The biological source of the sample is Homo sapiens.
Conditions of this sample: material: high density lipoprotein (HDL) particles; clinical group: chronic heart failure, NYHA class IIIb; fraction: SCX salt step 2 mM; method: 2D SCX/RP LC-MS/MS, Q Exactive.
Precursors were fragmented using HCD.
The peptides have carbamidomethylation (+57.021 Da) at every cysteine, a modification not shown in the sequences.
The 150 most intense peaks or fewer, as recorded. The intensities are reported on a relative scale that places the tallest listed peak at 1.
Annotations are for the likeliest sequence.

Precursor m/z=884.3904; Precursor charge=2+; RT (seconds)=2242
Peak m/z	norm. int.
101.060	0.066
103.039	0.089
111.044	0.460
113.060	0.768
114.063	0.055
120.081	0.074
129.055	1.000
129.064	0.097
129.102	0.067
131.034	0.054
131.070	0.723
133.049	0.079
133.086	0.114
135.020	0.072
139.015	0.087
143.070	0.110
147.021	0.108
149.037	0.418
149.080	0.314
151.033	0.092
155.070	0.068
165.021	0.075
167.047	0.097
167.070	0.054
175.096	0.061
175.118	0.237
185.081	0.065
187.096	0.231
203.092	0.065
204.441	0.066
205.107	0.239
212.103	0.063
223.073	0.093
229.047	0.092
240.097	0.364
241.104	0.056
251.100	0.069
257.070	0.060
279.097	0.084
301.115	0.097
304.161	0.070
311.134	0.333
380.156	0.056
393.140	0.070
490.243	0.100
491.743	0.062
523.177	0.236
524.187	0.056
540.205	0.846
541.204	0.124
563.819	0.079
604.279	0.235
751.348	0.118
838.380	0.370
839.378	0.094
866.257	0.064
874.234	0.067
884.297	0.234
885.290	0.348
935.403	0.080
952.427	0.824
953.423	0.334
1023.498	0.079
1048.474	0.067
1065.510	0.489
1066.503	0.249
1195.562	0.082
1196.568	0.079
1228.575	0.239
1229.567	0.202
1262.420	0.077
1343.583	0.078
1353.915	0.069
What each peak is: y1+ +R 175.118 | y2+ +E 304.161 | y3+ +W 490.243 | y4+ +N 604.279 | y5+ +F 751.348 | y6+ +S 838.380 | y7+ +N 952.427 | y8+ +L 1065.510 | y9+ +Y 1228.575 | y10+ +D 1343.583 | b2+ +[Gln->pyro-Glu]-QQ 240.097 | b3+ +A 311.134 | b5+ +ND 540.205 | y7-NH3+ 935.403 | y8-NH3+ 1048.474 | b2-NH3+ 223.073 | b5-NH3+ 523.177 | a2+ 212.103 | internal DY-CO 251.100 | internal DY 279.097 | internal AND 301.115 | internal NDY 393.140 | immonium F 120.081 | b5+ M+1 541.204 | y6+ M+1 839.378 | y7+ M+1 953.423 | y9+ M+1 1229.567
Match: [Gln->pyro-Glu]-QQANDYLNSFNWER
Match probability: 99%
Modifications: cyclisation to pyroglutamate on the N-terminus
Chemical formula: C78H106N22O26
Calculated mass: 1766.7649 Da
Precursor mass error: +0.8 ppm
Bond coverage: 12 of 13